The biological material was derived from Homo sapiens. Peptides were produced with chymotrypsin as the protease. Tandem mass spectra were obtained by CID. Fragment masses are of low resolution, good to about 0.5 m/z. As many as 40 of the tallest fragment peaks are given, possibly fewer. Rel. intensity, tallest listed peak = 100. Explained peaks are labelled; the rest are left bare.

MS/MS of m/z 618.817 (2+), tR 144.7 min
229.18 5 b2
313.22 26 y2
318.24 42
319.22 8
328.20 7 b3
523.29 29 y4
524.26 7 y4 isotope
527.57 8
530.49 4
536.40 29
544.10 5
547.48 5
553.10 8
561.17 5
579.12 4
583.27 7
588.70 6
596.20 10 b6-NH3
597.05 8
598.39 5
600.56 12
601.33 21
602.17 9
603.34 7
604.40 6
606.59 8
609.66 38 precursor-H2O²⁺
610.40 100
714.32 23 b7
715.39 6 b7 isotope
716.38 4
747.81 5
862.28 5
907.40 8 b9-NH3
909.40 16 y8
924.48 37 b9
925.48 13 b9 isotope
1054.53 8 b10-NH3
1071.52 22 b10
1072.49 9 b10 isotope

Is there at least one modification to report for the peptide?
No reportable modification.

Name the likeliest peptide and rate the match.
{"DLVGNNTPIFF": 0.99}